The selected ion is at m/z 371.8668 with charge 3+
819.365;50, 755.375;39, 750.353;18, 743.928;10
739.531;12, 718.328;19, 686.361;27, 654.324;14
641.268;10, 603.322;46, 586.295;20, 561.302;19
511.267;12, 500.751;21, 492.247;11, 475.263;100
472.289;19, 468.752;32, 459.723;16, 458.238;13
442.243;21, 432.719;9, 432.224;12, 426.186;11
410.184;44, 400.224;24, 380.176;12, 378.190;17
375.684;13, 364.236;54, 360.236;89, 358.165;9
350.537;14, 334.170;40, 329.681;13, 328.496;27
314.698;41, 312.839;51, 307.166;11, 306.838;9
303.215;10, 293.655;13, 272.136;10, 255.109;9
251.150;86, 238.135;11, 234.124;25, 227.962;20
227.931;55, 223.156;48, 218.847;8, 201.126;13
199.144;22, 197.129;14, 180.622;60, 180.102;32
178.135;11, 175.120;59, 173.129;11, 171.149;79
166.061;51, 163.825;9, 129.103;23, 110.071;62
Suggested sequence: IHLM(+15.99)QN(+0.98)GKR, probability 0.99
Theoretical neutral mass: 1112.5761 Da | Error: +2.2 ppm | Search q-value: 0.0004
Fragment assignments: imm H at 110.07; y1+ at 175.12; y3++ at 180.62; a2+ at 223.16; y4++ at 238.14; b2+ at 251.15; y5-NH3++ at 293.66; y2+ at 303.22; y8+++ at 334.17; y3+ at 360.24; b3+ at 364.24; y6++ at 375.68; y7-CH4SO++ at 400.22; y7++ at 432.22; y4-NH3+ at 458.24; y8-CH4SO++ at 468.75; y4+ at 475.26; y8-NH3++ at 492.25; y8++ at 500.75; b4+ at 511.27; y5-NH3+ at 586.30; y5+ at 603.32; y6-CH4SO+ at 686.36; y6+ at 750.35

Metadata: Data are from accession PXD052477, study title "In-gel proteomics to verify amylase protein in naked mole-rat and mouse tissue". Species listed for the study: Mus musculus and Heterocephalus glaber. Experimental condition: extract: in-gel tryptic digest. The digestion used trypsin. MS/MS on Orbitrap Exploris 480, fragmentation by HCD.